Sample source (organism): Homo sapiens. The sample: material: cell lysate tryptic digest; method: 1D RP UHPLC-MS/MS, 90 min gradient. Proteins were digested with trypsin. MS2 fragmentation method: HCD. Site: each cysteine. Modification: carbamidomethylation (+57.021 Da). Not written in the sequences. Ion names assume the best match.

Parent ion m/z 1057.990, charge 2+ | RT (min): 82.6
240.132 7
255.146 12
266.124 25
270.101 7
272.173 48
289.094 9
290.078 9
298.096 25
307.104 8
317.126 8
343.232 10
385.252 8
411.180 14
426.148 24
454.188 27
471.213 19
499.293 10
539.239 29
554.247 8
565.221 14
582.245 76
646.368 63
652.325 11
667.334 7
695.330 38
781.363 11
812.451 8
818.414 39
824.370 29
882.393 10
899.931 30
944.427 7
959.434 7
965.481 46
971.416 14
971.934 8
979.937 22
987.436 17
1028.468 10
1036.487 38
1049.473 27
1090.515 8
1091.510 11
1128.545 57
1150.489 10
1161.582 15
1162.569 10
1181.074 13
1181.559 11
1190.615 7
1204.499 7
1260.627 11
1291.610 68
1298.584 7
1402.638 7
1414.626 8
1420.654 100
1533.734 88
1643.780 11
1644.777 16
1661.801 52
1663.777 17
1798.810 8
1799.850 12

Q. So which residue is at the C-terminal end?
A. The residue is arginine (R).

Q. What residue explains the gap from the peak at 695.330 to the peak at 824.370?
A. Gap: 129.040 | Match: glutamate (E) | Residue mass: 129.043

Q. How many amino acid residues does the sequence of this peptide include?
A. Its length is 16 residues.

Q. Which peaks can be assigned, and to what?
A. y2 +PR = 272.173; y3 +L = 385.252; y4 +N = 499.293; y5 +F = 646.368; y7 +GD = 818.414; y8 +F = 965.481; y9 +Y = 1128.545; y10 +Y = 1291.610; y11 +E = 1420.654; y12 +I = 1533.734; y13 +Q = 1661.801; y14++ +H = 899.931; y15++ +C = 979.937; b2 +(carb)-IC = 317.126; b3 +H = 454.188; b4 +Q = 582.245; b5 +I = 695.330; b6 +E = 824.370; b7 +Y = 987.436; b8 +Y = 1150.489; y2-NH3 = 255.146; y11-H2O = 1402.638; y13-H2O = 1643.780; y13-NH3 = 1644.777; b4-NH3 = 565.221; a4 = 554.247; a5 = 667.334; a7 = 959.434; precursor-NH3++ = 1049.473; internal HQ = 266.124; internal CH-CO = 270.101; internal CH = 298.096; internal CHQI = 539.239

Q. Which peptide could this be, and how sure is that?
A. (carb)-ICHQIEYYFGDFNLPR
Estimated probability: 99%

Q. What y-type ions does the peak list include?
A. y2, y3, y4, y5, y7, y8, y9, y10, y11, y12, y13, y14 and y15.